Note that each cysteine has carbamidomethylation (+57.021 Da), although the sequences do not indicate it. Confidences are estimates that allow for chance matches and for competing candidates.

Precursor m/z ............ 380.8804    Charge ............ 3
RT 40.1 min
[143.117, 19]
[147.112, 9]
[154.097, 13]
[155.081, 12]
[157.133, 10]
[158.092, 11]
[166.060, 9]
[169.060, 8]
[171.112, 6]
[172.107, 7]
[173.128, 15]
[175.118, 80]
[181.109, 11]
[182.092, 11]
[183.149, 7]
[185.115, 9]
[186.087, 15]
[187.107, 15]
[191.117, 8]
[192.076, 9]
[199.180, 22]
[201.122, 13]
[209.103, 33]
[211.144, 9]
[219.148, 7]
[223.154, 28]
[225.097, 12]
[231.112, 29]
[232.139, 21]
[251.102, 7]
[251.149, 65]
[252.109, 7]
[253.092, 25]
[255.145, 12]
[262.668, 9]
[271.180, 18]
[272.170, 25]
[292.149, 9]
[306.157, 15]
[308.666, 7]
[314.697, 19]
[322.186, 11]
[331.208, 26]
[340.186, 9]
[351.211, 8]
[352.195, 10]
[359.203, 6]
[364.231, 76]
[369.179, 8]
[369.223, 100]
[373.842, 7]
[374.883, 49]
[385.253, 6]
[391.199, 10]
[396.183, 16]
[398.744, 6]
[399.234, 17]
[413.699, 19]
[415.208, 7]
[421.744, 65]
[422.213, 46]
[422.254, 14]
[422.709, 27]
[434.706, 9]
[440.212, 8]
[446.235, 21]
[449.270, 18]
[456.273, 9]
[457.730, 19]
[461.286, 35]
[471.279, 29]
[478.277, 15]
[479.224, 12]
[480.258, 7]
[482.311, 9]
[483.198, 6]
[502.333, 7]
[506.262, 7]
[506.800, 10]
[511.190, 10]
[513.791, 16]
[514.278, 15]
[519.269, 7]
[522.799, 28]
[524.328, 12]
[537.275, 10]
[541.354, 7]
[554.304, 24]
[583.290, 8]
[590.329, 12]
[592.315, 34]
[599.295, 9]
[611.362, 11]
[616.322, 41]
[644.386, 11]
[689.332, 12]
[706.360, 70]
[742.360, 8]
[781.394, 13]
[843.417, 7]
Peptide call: ILAHNNFVGR, probability 0.99
Mods: none
Chemical formula: C51H81N17O13
Cleavages seen: 9 of 9
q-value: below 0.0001
Measured neutral mass: 1139.619 Da
Residues the ladder does not order: none
Explained peaks:
y1-NH3 158.092
y1 175.118
a2 199.180
y2 232.139
int LAH 322.186
y3 331.208
y7-NH3^2 413.699
y7^2 422.213
y8^2 457.730
y4 478.277
y9^2 514.278
y5 592.315
y6-NH3 689.332
y6 706.360
y7 843.417

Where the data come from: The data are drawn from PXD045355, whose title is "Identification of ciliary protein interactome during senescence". Organism(s): Homo sapiens. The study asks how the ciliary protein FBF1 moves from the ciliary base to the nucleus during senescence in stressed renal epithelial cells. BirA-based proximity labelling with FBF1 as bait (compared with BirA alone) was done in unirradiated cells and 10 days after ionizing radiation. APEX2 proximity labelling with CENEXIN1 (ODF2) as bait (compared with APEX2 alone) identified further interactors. Sample details: strain: RPTEC/TERT1; material: renal proximal tubular epithelial cells; genotype: APEX2 only; extract: streptavidin enrichment of biotinylated proteins. The proteins had been digested by trypsin. Mass spectrometer used: Q Exactive.